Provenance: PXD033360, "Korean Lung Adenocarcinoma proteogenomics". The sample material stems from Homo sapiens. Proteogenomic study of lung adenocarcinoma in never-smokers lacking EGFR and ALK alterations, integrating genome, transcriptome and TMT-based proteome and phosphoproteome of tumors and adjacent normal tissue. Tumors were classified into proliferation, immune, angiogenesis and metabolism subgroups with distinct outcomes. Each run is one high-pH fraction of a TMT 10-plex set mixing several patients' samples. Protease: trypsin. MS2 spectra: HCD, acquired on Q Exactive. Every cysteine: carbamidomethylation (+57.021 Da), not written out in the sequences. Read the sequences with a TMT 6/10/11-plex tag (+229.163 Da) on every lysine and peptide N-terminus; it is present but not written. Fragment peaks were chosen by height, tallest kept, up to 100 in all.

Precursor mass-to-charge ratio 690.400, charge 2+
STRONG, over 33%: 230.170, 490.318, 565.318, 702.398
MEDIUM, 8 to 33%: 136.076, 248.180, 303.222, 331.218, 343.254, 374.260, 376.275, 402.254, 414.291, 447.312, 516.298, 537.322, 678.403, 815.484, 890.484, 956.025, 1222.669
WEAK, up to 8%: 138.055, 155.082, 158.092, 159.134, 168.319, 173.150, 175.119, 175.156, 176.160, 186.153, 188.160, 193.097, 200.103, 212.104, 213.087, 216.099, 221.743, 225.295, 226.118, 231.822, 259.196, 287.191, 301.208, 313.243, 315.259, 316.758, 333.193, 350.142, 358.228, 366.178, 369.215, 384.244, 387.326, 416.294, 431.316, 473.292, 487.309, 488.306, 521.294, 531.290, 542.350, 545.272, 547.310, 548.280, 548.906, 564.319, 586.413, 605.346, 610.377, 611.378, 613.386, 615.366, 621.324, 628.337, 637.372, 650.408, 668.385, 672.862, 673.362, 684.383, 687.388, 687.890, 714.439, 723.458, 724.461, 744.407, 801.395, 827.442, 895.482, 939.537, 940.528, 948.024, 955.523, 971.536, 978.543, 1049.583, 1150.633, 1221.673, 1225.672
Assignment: TAYLPDNK
ID confidence: 99%
Chemical formula: C57[13C]8H104N12[15N]2O18
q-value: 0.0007
Protein: E3 ubiquitin-protein ligase DTX3L (DTX3L, Q8TDB6)
Protein positions: 661-668
Protein's organism: Homo sapiens
Measured neutral mass: 1378.785 Da
Residues whose order the peaks leave open: none
Fragment assignments:
Y immonium	136.08
PD internal	213.09
cleaved tag	230.17
a1	303.22
b1	331.22
a2	374.26
y1	376.28
b2-H2O	384.24
b2	402.25
y2-NH3	473.29
y2	490.32
a3	537.32
b3-H2O	547.31
b3	565.32
y3	605.35
a4	650.41
b4	678.40
y4-H2O	684.38
y4	702.40
y5	815.48
b6	890.48
y6	978.54
y7	1049.58